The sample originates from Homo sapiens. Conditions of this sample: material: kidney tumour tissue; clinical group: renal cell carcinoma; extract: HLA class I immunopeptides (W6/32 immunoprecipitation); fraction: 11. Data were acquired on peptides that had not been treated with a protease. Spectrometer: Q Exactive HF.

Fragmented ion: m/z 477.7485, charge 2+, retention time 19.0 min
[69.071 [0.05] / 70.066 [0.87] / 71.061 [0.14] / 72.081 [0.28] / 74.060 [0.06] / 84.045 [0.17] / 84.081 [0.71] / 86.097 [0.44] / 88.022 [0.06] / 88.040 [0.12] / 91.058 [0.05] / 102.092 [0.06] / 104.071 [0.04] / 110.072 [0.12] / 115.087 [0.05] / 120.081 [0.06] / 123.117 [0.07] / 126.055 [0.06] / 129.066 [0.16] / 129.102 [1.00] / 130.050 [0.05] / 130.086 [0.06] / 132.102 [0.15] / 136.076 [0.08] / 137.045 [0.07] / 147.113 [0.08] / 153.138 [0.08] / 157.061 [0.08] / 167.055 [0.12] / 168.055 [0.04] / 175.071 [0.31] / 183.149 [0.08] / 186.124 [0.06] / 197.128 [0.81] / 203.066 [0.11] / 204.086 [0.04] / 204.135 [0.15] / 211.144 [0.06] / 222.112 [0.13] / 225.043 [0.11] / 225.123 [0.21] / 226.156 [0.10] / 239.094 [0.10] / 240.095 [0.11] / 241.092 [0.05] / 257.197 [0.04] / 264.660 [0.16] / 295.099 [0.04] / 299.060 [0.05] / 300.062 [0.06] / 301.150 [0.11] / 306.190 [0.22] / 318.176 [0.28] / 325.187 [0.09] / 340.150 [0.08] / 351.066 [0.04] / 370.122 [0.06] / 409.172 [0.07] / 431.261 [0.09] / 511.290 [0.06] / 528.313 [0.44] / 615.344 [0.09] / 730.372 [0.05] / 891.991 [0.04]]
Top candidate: [Gln->pyro-Glu]-QIDSPLNGK
Reliability: secure
Next best: nothing close
Chemical formula: C41H67N11O15
Theoretical neutral mass: 953.4818 Da
Bond coverage: 7 of 8
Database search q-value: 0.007
From protein: Vascular cell adhesion protein 1 (VCAM1, P19320)
Protein positions: 62-70
Fragment assignments:
y(1)-H2O	129.102
imm. P	70.066
a(2)	197.128
imm. K-NH3	84.081
y(5)	528.313
imm. L/I	86.097
internal-DS-CO	175.071
y(3)	318.176
b(2)	225.123
a(1)	84.045
y(5)++	264.660
y(2)	204.135
imm. D	88.040
internal-DS	203.066
y(3)-NH3	301.150
internal-PLN	325.187
y(4)	431.261
y(6)	615.344
internal-PL-CO	183.149
b(3)	340.150
y(1)	147.113
b(4)-H2O	409.172
y(1)-NH3	130.086
y(5)-NH3	511.290
y(2)-H2O	186.124
internal-PL	211.144
y(7)	730.372